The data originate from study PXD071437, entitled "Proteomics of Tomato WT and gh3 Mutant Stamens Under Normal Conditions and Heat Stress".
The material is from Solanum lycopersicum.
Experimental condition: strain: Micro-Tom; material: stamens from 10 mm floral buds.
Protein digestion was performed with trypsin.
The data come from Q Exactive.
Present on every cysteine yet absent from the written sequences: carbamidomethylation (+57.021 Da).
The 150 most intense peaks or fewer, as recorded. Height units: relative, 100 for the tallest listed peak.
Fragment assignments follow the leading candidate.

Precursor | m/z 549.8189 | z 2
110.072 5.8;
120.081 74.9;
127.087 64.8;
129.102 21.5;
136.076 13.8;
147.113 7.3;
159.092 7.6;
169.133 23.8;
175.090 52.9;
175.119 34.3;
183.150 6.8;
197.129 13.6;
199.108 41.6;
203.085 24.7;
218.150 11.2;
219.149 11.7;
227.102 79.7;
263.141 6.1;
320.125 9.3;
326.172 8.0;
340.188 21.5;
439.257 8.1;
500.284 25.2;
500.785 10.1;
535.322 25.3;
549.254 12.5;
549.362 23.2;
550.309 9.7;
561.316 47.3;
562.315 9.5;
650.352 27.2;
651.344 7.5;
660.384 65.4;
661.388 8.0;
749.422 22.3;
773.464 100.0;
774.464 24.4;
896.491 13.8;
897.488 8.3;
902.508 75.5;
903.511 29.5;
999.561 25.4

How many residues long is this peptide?
9 residues.

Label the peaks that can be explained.
| m/z | ion |
|---|---|
| 175.119 | y1 +R |
| 561.316 | y4 +SIW |
| 660.384 | y5 +V |
| 773.464 | y6 +I |
| 902.508 | y7 +E |
| 999.561 | y8 +P |
| 500.284 | y8++ |
| 197.129 | b2 +VP |
| 326.172 | b3 +E |
| 439.257 | b4 +I |
| 169.133 | a2 |
| 199.108 | internal-PE-CO |
| 227.102 | internal-PE |
| 340.188 | internal-PEI |
| 159.092 | immonium W |
| 500.785 | y8++ isotope |
| 562.315 | y4 isotope |
| 661.388 | y5 isotope |
| 774.464 | y6 isotope |
| 903.511 | y7 isotope |

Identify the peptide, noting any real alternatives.
VPEIVSIWR
Posterior probability: 99%

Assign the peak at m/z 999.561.
The m/z 999.561 peak is y8, meaning the last 8 residues (PEIVSIWR), charge 1+.

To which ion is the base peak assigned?
m/z 773.464 is due to y6, that is, the last 6 residues (IVSIWR), charge 1+.

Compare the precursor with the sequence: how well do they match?
-0.1 ppm, based on a calculated m/z of 549.8189.